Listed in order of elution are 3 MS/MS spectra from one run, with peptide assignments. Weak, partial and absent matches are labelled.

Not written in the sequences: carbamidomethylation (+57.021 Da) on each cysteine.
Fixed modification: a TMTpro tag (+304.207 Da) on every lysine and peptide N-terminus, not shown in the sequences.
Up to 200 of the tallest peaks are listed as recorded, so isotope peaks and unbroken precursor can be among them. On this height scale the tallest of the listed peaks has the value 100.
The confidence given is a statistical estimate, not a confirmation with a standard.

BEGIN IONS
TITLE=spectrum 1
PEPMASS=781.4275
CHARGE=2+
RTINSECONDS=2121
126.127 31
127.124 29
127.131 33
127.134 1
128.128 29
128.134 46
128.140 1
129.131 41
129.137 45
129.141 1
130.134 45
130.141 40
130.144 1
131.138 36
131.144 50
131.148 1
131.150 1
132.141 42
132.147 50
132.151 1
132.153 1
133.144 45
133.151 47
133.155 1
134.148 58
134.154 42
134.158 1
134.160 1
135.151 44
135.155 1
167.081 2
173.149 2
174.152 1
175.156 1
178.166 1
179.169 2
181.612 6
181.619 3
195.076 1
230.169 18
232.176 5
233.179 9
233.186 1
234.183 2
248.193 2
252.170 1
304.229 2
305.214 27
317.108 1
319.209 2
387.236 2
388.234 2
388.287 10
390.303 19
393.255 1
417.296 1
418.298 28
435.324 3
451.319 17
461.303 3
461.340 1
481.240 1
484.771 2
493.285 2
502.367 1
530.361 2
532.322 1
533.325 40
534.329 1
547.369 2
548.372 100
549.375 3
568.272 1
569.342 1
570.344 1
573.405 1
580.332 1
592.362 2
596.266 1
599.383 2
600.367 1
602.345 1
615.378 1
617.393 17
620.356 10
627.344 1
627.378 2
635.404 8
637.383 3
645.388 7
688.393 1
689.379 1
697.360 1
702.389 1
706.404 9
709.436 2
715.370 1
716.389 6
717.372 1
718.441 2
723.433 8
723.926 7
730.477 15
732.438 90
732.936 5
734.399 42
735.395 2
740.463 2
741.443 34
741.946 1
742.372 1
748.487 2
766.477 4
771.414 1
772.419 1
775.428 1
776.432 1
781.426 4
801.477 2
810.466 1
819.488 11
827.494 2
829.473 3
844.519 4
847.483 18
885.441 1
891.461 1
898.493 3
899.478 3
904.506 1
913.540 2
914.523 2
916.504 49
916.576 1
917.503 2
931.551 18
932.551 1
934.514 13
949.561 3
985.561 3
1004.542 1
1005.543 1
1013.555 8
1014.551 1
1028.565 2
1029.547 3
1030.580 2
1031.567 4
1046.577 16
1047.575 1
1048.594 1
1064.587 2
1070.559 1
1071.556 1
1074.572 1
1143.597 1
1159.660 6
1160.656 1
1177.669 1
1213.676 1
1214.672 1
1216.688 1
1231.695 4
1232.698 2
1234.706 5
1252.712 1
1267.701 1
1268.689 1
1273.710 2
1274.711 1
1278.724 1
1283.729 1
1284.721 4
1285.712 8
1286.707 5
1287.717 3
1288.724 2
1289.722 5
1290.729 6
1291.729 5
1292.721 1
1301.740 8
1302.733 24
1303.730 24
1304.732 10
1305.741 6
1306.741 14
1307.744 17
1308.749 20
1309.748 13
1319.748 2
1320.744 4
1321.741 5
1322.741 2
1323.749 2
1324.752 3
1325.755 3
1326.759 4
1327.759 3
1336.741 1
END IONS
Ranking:
1. IDSNIS(+79.97)PK: 0.99
PTMs: phosphorylation on S6 | Calculated mass: 1560.8410 Da | Intensity explained: 73% | Bonds covered: 7 of 7 | Protein: ESF1 homolog (ESF1, Q9H501) | Position in protein: 148-155 | Protein's organism: Homo sapiens
Interpreted peaks:
451.319 → y1 +K
548.372 → y2 +P
715.370 → y3 +S(+79.97)
418.298 → b1 +I
533.325 → b2 +D
620.356 → b3 +S
734.399 → b4 +N
847.483 → b5 +I
530.361 → y2-H2O
617.393 → y3-H3PO4
697.360 → y3-H2O
730.477 → y4-H3PO4
844.519 → y5-H3PO4
931.551 → y6-H3PO4
1046.577 → y7-H3PO4
602.345 → b3-H2O
716.389 → b4-H2O
717.372 → b4-NH3
829.473 → b5-H2O
916.504 → b6-H3PO4
1013.555 → b7-H3PO4
390.303 → a1
592.362 → a3
706.404 → a4
819.488 → a5
732.438 → parent-H3PO4++
772.419 → parent-H2O++
781.426 → parent++
317.108 → internal DSN
305.214 → intact tag
126.127 → tag reporter
127.124 → tag reporter
127.131 → tag reporter
127.134 → tag reporter
128.128 → tag reporter
128.134 → tag reporter
128.140 → tag reporter
129.131 → tag reporter
129.137 → tag reporter
129.141 → tag reporter
130.134 → tag reporter
130.141 → tag reporter
130.144 → tag reporter
131.138 → tag reporter
131.144 → tag reporter
131.148 → tag reporter
131.150 → tag reporter
132.141 → tag reporter
132.147 → tag reporter
132.151 → tag reporter
132.153 → tag reporter
133.144 → tag reporter
133.151 → tag reporter
133.155 → tag reporter
134.148 → tag reporter
134.154 → tag reporter
134.158 → tag reporter
134.160 → tag reporter
135.151 → tag reporter
135.155 → tag reporter
534.329 → b2 M+1
549.375 → y2 M+1
732.936 → parent-H3PO4++ M+1
917.503 → b6-H3PO4 M+1
932.551 → y6-H3PO4 M+1
1014.551 → b7-H3PO4 M+1
1047.575 → y7-H3PO4 M+1

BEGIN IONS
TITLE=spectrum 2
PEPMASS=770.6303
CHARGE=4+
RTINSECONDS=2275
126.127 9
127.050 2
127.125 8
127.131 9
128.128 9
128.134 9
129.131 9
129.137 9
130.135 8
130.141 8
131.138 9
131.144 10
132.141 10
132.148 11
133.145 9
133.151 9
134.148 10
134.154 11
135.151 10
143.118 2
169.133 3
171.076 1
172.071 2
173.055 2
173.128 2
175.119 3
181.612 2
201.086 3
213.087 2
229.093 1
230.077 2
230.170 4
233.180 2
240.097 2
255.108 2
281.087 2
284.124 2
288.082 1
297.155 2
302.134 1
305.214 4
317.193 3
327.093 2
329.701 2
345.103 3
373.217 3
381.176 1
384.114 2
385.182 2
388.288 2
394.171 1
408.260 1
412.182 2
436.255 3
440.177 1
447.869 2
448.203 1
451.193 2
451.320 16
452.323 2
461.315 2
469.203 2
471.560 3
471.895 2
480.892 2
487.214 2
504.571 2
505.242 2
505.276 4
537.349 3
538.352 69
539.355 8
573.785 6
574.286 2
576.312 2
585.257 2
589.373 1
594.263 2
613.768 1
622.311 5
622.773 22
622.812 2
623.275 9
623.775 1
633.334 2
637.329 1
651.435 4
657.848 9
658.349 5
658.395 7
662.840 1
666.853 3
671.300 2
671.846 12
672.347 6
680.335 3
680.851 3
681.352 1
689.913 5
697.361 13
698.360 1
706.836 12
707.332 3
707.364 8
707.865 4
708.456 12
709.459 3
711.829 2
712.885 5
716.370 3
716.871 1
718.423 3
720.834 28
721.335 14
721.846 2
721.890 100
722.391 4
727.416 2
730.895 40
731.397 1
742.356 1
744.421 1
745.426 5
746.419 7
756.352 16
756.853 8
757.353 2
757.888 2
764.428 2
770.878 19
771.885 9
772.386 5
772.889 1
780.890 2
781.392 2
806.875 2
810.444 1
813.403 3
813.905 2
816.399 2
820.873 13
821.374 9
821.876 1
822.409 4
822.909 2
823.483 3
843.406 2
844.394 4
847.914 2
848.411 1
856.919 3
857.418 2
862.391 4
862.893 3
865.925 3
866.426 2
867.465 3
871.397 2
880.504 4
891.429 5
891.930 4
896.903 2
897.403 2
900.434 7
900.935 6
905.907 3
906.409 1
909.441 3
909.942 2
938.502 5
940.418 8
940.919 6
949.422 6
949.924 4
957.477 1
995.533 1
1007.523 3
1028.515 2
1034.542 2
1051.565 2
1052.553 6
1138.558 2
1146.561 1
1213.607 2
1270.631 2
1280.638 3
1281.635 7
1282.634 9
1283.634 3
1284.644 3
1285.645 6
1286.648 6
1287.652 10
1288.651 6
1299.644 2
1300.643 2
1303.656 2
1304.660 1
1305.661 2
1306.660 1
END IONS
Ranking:
1. RQSS(+79.97)PSCGPVAETSSIGNGDGISK: 0.65
2. RQS(+79.97)SPSCGPVAETSSIGNGDGISK: 0.30
Localization is not certain.
Protein: Mitogen-activated protein kinase kinase kinase kinase 5 (MAP4K5, Q9Y4K4) | Position in protein: 431-454 | Protein's organism: Homo sapiens
Interpreted peaks for the leading candidate:
451.320 → y1 +K
538.352 → y2 +S
651.435 → y3 +I
708.456 → y4 +G
823.483 → y5 +D
880.504 → y6 +G
1051.565 → y8 +GN
461.315 → b1 +R
589.373 → b2 +Q
843.406 → b4 +SS(+79.97)
594.263 → b7++ +PSC
622.773 → b8++ +G
671.300 → b9++ +P
720.834 → b10++ +V
756.352 → b11++ +A
820.873 → b12++ +E
871.397 → b13++ +T
1034.542 → y8-NH3
658.395 → b3-H2O
329.701 → b3-H2O++
745.426 → b4-H3PO4
373.217 → b4-H3PO4++
505.242 → b6-H2O++
585.257 → b7-H2O++
1146.561 → b8-H3PO4
573.785 → b8-H3PO4++
613.768 → b8-H2O++
622.311 → b9-H3PO4++
671.846 → b10-H3PO4++
711.829 → b10-H2O++
707.364 → b11-H3PO4++
822.409 → b13-H3PO4++
862.391 → b13-H2O++
865.925 → b14-H3PO4++
905.907 → b14-H2O++
909.441 → b15-H3PO4++
949.422 → b15-H2O++
172.071 → internal GN
173.055 → internal GD
201.086 → internal AE
229.093 → internal GNG
230.077 → internal GDG
284.124 → internal AET-H2O
302.134 → internal AET
305.214 → intact tag
126.127 → tag reporter
127.125 → tag reporter
127.131 → tag reporter
128.128 → tag reporter
128.134 → tag reporter
129.131 → tag reporter
129.137 → tag reporter
130.135 → tag reporter
130.141 → tag reporter
131.138 → tag reporter
131.144 → tag reporter
132.141 → tag reporter
132.148 → tag reporter
133.145 → tag reporter
133.151 → tag reporter
134.148 → tag reporter
134.154 → tag reporter
135.151 → tag reporter
452.323 → y1 M+1
539.355 → y2 M+1
574.286 → b8-H3PO4++ M+1
622.812 → b9-H3PO4++ M+1
623.275 → b8++ M+1
623.775 → b8++ M+2
672.347 → b10-H3PO4++ M+1
707.865 → b11-H3PO4++ M+1
709.459 → y4 M+1
721.335 → b10++ M+1
756.853 → b11++ M+1
757.353 → b11++ M+2
821.374 → b12++ M+1
821.876 → b12++ M+2
822.909 → b13-H3PO4++ M+1
862.893 → b13-H2O++ M+1
866.426 → b14-H3PO4++ M+1
906.409 → b14-H2O++ M+1
909.942 → b15-H3PO4++ M+1
949.924 → b15-H2O++ M+1

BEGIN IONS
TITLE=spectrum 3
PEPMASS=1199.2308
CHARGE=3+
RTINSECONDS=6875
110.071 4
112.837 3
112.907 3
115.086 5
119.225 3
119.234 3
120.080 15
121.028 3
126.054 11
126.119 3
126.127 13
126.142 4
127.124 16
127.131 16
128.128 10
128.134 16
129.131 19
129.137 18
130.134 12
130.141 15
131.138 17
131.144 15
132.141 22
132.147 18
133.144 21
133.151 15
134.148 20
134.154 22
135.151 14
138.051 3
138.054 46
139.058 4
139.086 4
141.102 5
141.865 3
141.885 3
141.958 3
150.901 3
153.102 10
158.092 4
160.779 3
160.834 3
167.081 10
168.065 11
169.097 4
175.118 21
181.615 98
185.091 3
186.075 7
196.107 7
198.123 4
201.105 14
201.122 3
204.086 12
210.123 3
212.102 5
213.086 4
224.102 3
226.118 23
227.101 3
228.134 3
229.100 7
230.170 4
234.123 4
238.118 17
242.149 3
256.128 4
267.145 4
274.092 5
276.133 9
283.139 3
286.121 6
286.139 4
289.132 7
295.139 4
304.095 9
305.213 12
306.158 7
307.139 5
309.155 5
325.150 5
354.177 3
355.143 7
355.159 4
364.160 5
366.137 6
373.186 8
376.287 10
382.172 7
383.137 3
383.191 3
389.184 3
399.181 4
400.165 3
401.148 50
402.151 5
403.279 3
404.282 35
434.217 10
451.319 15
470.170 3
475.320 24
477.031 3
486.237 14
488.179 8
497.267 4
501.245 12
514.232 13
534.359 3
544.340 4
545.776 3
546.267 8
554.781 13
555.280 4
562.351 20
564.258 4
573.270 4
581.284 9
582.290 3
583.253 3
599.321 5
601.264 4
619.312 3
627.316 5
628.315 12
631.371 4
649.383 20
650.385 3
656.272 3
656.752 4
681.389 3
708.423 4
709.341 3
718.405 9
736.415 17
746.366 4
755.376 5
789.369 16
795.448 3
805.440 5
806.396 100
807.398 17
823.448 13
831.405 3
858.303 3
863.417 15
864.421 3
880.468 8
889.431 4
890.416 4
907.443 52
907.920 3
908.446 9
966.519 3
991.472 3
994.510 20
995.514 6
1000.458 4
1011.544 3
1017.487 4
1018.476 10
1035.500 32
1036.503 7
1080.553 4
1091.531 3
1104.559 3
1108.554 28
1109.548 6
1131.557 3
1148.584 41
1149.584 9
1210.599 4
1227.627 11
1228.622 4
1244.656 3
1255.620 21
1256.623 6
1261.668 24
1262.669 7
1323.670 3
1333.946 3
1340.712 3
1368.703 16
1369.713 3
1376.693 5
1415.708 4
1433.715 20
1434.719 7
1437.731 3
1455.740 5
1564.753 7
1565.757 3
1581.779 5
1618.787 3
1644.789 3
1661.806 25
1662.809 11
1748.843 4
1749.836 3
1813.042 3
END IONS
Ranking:
1. VASSSSGNNFLSGS(+79.97)PASPMGDILQTPQFQMR: 0.85
2. VASSSSGNNFLSGSPAS(+79.97)PMGDILQTPQFQMR: 0.10
Localization is not certain.
PTMs: phosphorylation on S14 | Calculated mass: 3594.6809 Da | Intensity explained: 71% | Bonds covered: 27 of 30 | Protein: Nuclear mitotic apparatus protein 1 (NUMA1, Q14980) | Position in protein: 187-217 | Protein's organism: Homo sapiens
Interpreted peaks for the leading candidate:
175.118 → y1 +R
306.158 → y2 +M
434.217 → y3 +Q
581.284 → y4 +F
709.341 → y5 +Q
806.396 → y6 +P
907.443 → y7 +T
1035.500 → y8 +Q
1148.584 → y9 +L
1261.668 → y10 +I
1376.693 → y11 +D
1433.715 → y12 +G
1564.753 → y13 +M
1661.806 → y14 +P
831.405 → y14++
1748.843 → y15 +S
404.282 → b1 +V
475.320 → b2 +A
562.351 → b3 +S
649.383 → b4 +S
736.415 → b5 +S
823.448 → b6 +S
880.468 → b7 +G
994.510 → b8 +N
1108.554 → b9 +N
1255.620 → b10 +F
1368.703 → b11 +L
1455.740 → b12 +S
158.092 → y1-NH3
289.132 → y2-NH3
564.258 → y4-NH3
789.369 → y6-NH3
889.431 → y7-H2O
890.416 → y7-NH3
1017.487 → y8-H2O
1018.476 → y8-NH3
1131.557 → y9-NH3
1415.708 → y12-H2O
1644.789 → y14-NH3
544.340 → b3-H2O
631.371 → b4-H2O
718.405 → b5-H2O
805.440 → b6-H2O
1091.531 → b9-NH3
1437.731 → b12-H2O
1581.779 → b14-H3PO4
376.287 → a1
534.359 → a3
708.423 → a5
795.448 → a6
966.519 → a8
1080.553 → a9
1227.627 → a10
1340.712 → a11
141.102 → internal PA-CO
167.081 → internal SP-H2O
169.097 → internal PA
185.091 → internal SP
198.123 → internal PQ-CO
201.105 → internal PM-CO
201.122 → internal LS
226.118 → internal PQ
229.100 → internal PM
238.118 → internal PAS-H2O
242.149 → internal LQ
256.128 → internal PAS
276.133 → internal QF
286.121 → internal PMG
286.139 → internal GDI
304.095 → internal MGD
373.186 → internal PQF
401.148 → internal PMGD
501.245 → internal PQFQ
514.232 → internal PMGDI
627.316 → internal PMGDIL
120.080 → immonium F
305.213 → intact tag
126.119 → tag reporter
126.127 → tag reporter
127.124 → tag reporter
127.131 → tag reporter
128.128 → tag reporter
128.134 → tag reporter
129.131 → tag reporter
129.137 → tag reporter
130.134 → tag reporter
130.141 → tag reporter
131.138 → tag reporter
131.144 → tag reporter
132.141 → tag reporter
132.147 → tag reporter
133.144 → tag reporter
133.151 → tag reporter
134.148 → tag reporter
134.154 → tag reporter
135.151 → tag reporter
402.151 → internal PMGD M+1
582.290 → y4 M+1
650.385 → b4 M+1
807.398 → y6 M+1
908.446 → y7 M+1
995.514 → b8 M+1
1036.503 → y8 M+1
1109.548 → b9 M+1
1149.584 → y9 M+1
1228.622 → a10 M+1
1256.623 → b10 M+1
1262.669 → y10 M+1
1369.713 → b11 M+1
1434.719 → y12 M+1
1565.757 → y13 M+1
1662.809 → y14 M+1
1749.836 → y15 M+1

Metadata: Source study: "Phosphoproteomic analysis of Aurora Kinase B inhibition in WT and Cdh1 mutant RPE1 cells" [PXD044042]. Sample: Homo sapiens. Sample conditions: strain: RPE1; material: cells; tmt mix: wild type and Cdh1 mutant, barasertib and untreated. Proteolytic enzyme: trypsin. MS instrument: Orbitrap Eclipse | fragmentation: HCD.